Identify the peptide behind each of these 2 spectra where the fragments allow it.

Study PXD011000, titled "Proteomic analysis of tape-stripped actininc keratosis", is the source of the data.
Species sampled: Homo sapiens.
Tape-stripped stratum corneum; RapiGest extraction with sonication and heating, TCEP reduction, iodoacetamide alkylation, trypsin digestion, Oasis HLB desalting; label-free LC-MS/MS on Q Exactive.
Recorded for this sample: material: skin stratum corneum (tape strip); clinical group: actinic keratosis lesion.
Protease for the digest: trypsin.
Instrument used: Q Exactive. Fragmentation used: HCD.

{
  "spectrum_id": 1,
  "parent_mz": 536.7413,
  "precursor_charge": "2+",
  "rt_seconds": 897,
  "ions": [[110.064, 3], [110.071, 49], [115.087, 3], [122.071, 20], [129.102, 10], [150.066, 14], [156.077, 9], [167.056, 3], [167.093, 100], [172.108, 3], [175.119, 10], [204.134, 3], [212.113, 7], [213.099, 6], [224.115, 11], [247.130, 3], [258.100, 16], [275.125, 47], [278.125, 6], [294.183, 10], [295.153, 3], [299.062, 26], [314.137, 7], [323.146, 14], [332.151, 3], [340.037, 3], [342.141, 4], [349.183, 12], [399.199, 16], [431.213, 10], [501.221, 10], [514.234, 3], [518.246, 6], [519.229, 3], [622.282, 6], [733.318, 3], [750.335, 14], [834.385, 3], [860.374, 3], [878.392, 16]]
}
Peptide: [Carbamidomethyl]-HQQSADSSR, about even, 60%; or H[Carbamidomethyl]QQSADSSR, less likely, 30%
The doubt is over which residue is modified.
Source protein: Filaggrin (FLG, P20930) | Species: Homo sapiens
Fragment annotation, assuming the first: 110.071: immonium H, 167.093: a1, 175.119: y1, 295.153: a2, 323.146: b2, 332.151: y3-NH3, 349.183: y3, 622.282: y6, 733.318: y7-NH3, 750.335: y7, 860.374: y8-H2O, 878.392: y8

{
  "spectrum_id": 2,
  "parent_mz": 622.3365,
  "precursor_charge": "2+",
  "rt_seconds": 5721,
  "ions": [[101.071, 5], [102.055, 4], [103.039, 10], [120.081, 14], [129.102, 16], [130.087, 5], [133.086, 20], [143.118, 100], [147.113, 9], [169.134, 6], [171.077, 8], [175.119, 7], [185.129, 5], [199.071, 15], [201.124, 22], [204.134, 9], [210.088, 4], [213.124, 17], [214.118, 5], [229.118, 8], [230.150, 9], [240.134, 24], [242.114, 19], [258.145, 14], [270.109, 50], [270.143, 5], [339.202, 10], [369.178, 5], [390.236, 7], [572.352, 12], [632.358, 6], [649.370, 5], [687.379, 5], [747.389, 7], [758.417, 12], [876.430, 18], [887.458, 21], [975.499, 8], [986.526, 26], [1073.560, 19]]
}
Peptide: [Carbamidomethyl]-LSVEADINGLR, more likely than not, 80%; or something else, less likely, 20%
Fragment annotation: 102.055: immonium E, 143.118: a1, 175.119: y1, 201.124: VE-CO internal, 229.118: VE internal, 230.150: a2, 240.134: b2-H2O, 258.145: b2, 339.202: b3-H2O, 572.352: y5, 687.379: y6, 758.417: y7, 887.458: y8, 986.526: y9, 1073.560: y10